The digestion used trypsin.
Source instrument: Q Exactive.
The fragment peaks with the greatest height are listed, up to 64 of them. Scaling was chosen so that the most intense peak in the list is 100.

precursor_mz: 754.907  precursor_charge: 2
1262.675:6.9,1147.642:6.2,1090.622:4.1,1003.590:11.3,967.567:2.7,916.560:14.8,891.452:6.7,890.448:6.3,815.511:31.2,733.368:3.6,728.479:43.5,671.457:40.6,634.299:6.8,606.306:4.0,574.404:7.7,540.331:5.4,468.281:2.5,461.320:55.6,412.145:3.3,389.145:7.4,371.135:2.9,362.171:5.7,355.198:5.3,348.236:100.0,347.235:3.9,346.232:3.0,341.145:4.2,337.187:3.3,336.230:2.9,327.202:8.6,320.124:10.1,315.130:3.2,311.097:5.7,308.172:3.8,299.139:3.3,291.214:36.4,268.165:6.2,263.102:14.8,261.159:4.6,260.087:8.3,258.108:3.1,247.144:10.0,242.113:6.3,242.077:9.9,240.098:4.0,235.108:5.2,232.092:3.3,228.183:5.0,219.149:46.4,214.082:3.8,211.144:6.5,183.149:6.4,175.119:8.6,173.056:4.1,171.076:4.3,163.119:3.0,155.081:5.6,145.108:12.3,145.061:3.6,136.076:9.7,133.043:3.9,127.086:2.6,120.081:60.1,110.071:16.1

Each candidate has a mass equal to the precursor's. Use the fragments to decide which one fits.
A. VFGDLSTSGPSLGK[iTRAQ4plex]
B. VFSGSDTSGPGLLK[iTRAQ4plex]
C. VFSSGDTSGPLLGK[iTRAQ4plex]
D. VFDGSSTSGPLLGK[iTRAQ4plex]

Candidate D.

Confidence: 0.99
Ions assigned: imm. F at 120.081, internal GP-CO at 127.086, internal GS at 145.061, cleaved tag at 145.108, internal GP at 155.081, internal DG at 173.056, internal PL-CO at 183.149, internal PL at 211.144, internal GSS-H2O at 214.082, a(2)+ at 219.149, internal GSS at 232.092, internal FD-CO at 235.108, internal DGS-H2O at 242.077, internal SGP at 242.113, b(2)+ at 247.144, internal DGS at 260.087, internal FD at 263.102, internal GPL at 268.165, y(1)+ at 291.214, internal FDG at 320.124, y(2)+ at 348.236, internal SGPL at 355.198, b(3)+ at 362.171, y(3)+ at 461.320, y(4)+ at 574.404, y(5)+ at 671.457, y(6)+ at 728.479, y(7)+ at 815.511, y(8)+ at 916.560, y(9)+ at 1003.590, y(10)+ at 1090.622, y(11)+ at 1147.642, y(12)+ at 1262.675